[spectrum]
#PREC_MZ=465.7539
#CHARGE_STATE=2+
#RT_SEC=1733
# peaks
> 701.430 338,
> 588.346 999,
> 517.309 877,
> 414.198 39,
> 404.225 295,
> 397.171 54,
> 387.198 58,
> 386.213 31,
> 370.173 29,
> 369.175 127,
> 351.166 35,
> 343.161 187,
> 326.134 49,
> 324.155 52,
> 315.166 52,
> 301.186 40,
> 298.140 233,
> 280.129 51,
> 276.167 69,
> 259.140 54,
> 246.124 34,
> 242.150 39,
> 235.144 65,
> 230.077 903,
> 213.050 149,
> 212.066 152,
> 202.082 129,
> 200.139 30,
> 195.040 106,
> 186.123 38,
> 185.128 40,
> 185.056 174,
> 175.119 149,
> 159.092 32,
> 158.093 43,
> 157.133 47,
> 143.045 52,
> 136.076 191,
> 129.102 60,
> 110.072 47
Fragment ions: 175.119 is y1, 276.167 is y2, 404.225 is y3, 517.309 is y4, 588.346 is y5, 701.430 is y6, 230.077 is b2, 343.161 is b3, 414.198 is b4, 158.093 is y1-NH3, 259.140 is y2-NH3, 386.213 is y3-H2O, 387.198 is y3-NH3, 212.066 is b2-H2O, 213.050 is b2-NH3, 326.134 is b3-NH3, 397.171 is b4-NH3, 202.082 is a2, 315.166 is a3, 157.133 is internal LA-CO, 185.128 is internal LA, 242.150 is internal IQ
Candidate sequences:
- DNLAIQTR, 99%
PTMs: none
Theoretical neutral mass: 929.4930 Da
Mass error: +0.2 ppm
Intensity explained: 77%
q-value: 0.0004
Protein match: Insulin-like growth factor-binding protein 7 (IGFBP7, Q16270)
Residues: 214-221
Species: Homo sapiens

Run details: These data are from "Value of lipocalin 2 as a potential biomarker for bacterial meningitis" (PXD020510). organism=Homo sapiens. Recorded for this sample: material: cerebrospinal fluid. The protease here was trypsin. Run on Q Exactive HF.